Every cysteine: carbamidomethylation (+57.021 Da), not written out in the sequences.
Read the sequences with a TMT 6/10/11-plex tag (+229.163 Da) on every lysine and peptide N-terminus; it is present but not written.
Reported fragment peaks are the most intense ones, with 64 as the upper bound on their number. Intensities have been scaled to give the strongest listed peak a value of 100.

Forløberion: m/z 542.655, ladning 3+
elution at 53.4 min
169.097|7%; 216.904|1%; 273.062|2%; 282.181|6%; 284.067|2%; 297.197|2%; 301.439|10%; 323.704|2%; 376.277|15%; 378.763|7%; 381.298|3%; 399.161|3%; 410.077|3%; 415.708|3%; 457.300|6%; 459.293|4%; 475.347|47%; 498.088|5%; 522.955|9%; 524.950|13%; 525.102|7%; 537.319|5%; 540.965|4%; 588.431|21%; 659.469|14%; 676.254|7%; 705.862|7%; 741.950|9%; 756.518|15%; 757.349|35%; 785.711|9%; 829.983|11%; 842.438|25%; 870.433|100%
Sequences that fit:
  LNY(+79.97)GIPAIVK (prob. 99%)
Elemental formula: C68[13C]8H127N14[15N]2O20P | Explained intensity: 71% | Bond coverage: 7 of 9
Assignments:
169.097|7% <PA internal>; 216.904|1% <?>; 273.062|2% <?>; 282.181|6% <IPA internal>; 284.067|2% <?>; 297.197|2% <?>; 301.439|10% <?>; 323.704|2% <?>; 376.277|15% <y1+>; 378.763|7% <y5++>; 381.298|3% <?>; 399.161|3% <?>; 410.077|3% <?>; 415.708|3% <?>; 457.300|6% <b2+>; 459.293|4% <?>; 475.347|47% <y2+>; 498.088|5% <?>; 522.955|9% <?>; 524.950|13% <?>; 525.102|7% <?>; 537.319|5% <?>; 540.965|4% <?>; 588.431|21% <y3+>; 659.469|14% <y4+>; 676.254|7% <?>; 705.862|7% <?>; 741.950|9% <?>; 756.518|15% <y5+>; 757.349|35% <b4+>; 785.711|9% <?>; 829.983|11% <?>; 842.438|25% <a5+>; 870.433|100% <b5+>

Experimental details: Sample origin: Homo sapiens. Recorded for this sample: material: KRAS G12C lung cancer cell lines; genotype: KRAS G12C; extract: phosphotyrosine peptide enrichment (anti-pY-1000 and IMAC). The proteins had been digested by trypsin. Analysis was carried out on Q Exactive.